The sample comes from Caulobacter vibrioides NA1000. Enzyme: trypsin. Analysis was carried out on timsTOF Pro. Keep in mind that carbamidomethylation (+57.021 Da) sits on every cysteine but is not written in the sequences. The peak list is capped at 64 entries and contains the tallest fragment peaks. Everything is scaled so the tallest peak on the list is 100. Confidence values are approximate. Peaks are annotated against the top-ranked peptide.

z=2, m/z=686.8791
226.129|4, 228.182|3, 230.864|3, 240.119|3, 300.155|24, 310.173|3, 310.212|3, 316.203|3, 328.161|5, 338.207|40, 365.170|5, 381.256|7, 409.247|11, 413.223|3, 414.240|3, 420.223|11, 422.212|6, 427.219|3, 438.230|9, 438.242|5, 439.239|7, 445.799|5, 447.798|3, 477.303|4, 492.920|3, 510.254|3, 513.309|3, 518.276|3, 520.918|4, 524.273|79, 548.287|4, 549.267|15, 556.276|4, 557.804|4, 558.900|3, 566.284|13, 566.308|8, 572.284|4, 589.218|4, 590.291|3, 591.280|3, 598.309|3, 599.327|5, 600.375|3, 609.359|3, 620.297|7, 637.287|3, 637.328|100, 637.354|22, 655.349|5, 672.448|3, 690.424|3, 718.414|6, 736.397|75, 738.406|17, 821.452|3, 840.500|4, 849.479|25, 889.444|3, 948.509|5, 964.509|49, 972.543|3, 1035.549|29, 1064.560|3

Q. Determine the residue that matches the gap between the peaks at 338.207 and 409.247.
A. Here the gap is 71.040, a match for alanine (A) with its residue mass of 71.037.

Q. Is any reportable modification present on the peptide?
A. Yes, this peptide carries cyclisation to pyroglutamate on the N-terminus.

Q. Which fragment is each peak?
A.
- 310.173: y2 +YK
- 438.230: y3 +Q
- 637.328: y5 +AQ
- 736.397: y6 +V
- 849.479: y7 +L
- 964.509: y8 +D
- 1035.549: y9 +A
- 518.276: y9++
- 338.207: b3 +(pyro)-QLI
- 409.247: b4 +A
- 524.273: b5 +D
- 637.354: b6 +L
- 420.223: y3-H2O
- 549.267: y4-NH3
- 620.297: y5-NH3
- 566.308: y10-NH3++
- 718.414: b7-H2O
- 310.212: a3
- 609.359: a6
- 300.155: internal-IAD
- 328.161: internal-AQQ

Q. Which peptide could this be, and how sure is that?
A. (pyro)-QLIADLVAQQYK - secure

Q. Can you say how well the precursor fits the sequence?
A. A theoretical m/z of 686.8772 puts the error at +2.8 ppm.